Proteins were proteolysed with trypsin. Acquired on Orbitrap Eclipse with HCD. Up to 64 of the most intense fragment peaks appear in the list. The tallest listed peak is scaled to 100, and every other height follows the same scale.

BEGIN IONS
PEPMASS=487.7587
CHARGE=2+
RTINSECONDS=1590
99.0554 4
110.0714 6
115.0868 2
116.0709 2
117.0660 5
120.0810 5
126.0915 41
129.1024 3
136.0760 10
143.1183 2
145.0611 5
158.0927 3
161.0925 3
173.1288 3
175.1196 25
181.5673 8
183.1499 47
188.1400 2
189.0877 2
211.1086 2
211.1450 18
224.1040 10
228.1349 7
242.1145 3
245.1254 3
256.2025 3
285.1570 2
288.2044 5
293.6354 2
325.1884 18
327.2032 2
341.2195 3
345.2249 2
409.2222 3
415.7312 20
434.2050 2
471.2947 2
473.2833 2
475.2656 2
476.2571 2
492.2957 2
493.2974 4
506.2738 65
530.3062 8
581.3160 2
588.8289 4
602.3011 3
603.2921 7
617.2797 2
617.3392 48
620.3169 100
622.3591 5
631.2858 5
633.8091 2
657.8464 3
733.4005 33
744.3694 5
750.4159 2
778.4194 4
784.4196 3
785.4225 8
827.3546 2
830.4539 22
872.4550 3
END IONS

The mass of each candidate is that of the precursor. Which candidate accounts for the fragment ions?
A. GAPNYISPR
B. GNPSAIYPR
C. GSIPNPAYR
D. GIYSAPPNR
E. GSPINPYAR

E, i.e. GSPINPYAR. Matching b and y ions: 1 for A, 1 for B, 7 for C, 1 for D and 9 for E.

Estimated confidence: 99%
Annotation: 175.1196 is y1, 409.2222 is y3, 506.2738 is y4, 620.3169 is y5, 733.4005 is y6, 830.4539 is y7, 415.7312 is y7^2, 145.0611 is b2, 242.1145 is b3, 158.0927 is y1-17, 245.1254 is y4-17^2, 603.2921 is y5-17, 224.1040 is b3-18, 117.0660 is a2, 183.1499 is int PI-28, 211.1450 is int PI, 228.1349 is int IN, 325.1884 is int PIN, 136.0760 is immonium Y